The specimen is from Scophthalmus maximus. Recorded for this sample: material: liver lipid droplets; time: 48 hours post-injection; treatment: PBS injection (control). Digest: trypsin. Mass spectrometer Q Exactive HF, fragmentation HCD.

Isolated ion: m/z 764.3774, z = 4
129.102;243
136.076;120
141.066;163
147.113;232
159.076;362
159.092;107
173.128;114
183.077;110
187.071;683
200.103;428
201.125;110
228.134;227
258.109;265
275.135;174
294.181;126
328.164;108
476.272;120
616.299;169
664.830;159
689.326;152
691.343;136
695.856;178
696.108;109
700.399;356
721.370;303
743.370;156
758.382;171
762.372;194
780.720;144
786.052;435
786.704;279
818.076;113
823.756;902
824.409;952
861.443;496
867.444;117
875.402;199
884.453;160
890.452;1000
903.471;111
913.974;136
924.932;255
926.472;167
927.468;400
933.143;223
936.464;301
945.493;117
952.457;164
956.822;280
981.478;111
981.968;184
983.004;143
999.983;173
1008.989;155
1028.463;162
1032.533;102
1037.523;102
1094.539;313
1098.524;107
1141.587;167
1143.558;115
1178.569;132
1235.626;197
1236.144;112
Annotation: y1 +K 147.11, y4 +SIE 476.27, y8 936.46, y9 +T 1037.52, y10 +G 1094.54, y11^2+ +H 616.30, y12^2+ +P 664.83, y13^2+ +L 721.37, y20^3+ 762.37, y21^2+ +A 1178.57, y21^3+ 786.05, y22^3+ +L 823.76, y23^3+ +I 861.44, y24^3+ +S 890.45, y25^3+ +Q 933.14, y26^3+ +A 956.82, b2 +GE 187.07, b3 +A 258.11, y1-H2O 129.10, b17-H2O^2+ 903.47, a2 159.08, internal SI-CO 173.13, internal AQ 200.10, internal SI 201.13
Top hit: GEAQSILASEQDRLDLPHGTPTFDSIEK
Reliability: 99%
Theoretical neutral mass: 3053.4942 Da; Mass error: -4.5 ppm; Matched intensity: 51%; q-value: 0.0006; Measured neutral mass: 3053.480 Da; Stretches of unproven order: G1-E2, S9-D15, P21-D24, S25-E27